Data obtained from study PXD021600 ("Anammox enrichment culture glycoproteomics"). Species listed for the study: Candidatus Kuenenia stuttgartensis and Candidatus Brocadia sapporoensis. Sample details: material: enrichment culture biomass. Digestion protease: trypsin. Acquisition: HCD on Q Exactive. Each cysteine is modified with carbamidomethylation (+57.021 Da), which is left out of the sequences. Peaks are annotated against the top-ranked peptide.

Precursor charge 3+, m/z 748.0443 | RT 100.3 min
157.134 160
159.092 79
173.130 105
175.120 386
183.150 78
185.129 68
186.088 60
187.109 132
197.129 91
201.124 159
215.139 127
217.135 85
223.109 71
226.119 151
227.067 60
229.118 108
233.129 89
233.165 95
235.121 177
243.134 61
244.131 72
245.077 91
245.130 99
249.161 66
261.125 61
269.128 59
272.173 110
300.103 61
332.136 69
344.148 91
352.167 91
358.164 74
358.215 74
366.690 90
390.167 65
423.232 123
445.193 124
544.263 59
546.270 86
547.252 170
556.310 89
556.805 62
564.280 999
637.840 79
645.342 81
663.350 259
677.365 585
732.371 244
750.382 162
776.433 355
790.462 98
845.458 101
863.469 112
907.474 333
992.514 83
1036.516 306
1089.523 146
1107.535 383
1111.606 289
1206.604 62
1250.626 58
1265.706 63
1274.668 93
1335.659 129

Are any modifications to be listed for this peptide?
No reportable modification.

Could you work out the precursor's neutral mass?
From (m/z − 1.00728) × 3 we get 2241.111 Da.

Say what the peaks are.
internal SI-CO = 173.13, y1 = 175.12, internal VS = 187.11, internal TI-H2O = 197.13, internal SI = 201.12, internal TI = 215.14, internal ED-H2O = 227.07, internal VE = 229.12, internal PY-CO = 233.13, b2 = 235.12, internal IE = 243.13, internal ED = 245.08, internal PY = 261.13, b3-H2O = 332.14, internal EDV = 344.15, internal IED = 358.16, b7-H2O^2+ = 366.69, internal PYE = 390.17, b8-H2O^2+ = 423.23, internal SIED = 445.19, b5-H2O = 546.27, y4-NH3 = 547.25, b5 = 564.28, b6-H2O = 645.34, b6 = 663.35, y5 = 677.37, b7-H2O = 732.37, b7 = 750.38, y6 = 776.43, b8-H2O = 845.46, b8 = 863.47, y7 = 907.47, b9 = 992.51, y8 = 1036.52, b10-H2O = 1089.52, b10 = 1107.54, b11 = 1206.60, y10 = 1250.63, b12 = 1335.66

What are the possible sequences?
HPDTIVSIEDVEMVLPYER - 0.99

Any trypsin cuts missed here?
No.